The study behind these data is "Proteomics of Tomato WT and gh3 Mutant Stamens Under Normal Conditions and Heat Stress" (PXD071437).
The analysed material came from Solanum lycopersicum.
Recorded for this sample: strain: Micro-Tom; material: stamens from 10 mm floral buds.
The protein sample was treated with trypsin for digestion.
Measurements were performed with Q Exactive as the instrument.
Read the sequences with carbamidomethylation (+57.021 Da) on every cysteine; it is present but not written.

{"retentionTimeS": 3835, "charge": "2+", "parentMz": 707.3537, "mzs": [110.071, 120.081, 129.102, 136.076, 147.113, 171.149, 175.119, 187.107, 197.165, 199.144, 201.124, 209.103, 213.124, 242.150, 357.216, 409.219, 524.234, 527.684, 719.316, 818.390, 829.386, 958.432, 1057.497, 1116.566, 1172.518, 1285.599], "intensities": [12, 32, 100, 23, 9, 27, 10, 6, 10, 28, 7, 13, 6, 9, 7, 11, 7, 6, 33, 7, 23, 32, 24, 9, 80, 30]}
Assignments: y1 +R = 175.119, y3 +FS = 409.219, y7 = 829.386, y8 +E = 958.432, y9 +V = 1057.497, y10 +D = 1172.518, y11 +I = 1285.599, b3 +KID = 357.216, immonium F = 120.081
Shortlist:
#1 KIDVETFGDFSR: firm
PTMs: none
Calculated monoisotopic mass: 1412.6936 Da
Error: -0.5 ppm
Share of listed intensity explained: 44%
Cleavages seen: 7 of 11
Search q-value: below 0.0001
Source protein: DFDF domain-containing protein (A0A3Q7GFR5)
Residues: 537-548
Protein's organism: Solanum lycopersicum
Stretches of unproven order: T6-D9, F10-S11